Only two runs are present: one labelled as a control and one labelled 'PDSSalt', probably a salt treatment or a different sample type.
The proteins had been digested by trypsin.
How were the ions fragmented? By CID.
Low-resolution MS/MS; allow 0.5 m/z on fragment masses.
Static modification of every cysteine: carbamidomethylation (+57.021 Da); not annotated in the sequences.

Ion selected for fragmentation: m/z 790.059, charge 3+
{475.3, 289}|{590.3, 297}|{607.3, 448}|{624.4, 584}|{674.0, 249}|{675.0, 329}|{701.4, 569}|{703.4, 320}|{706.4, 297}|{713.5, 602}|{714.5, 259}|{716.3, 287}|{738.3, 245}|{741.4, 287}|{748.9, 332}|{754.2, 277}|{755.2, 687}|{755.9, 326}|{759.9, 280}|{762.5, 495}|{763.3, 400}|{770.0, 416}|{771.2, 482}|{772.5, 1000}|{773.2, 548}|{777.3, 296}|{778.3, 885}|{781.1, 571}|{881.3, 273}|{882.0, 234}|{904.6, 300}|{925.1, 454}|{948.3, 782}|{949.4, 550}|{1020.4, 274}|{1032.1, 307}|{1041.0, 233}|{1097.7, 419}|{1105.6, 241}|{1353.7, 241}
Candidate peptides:
1. VIACIGDGSFQVTAQDVSTMLR (confidence 0.45)
2. VIACIGDGSFQVTAQDVSTMIR (confidence 0.15)
The I/L forms fit the peaks equally well.
Observed mass: 2367.155 Da
Fragment assignments, assuming the first: [(607.3, "y5"), (706.4, "y6"), (475.3, "y8^2"), (624.4, "b12^2"), (881.3, "b17^2"), (925.1, "b18^2"), (1041.0, "b20^2"), (1097.7, "b21^2"), (590.3, "y5-17"), (1032.1, "b20-18^2"), (675.0, "y12^2 or b13^2"), (1020.4, "b10 or y9")]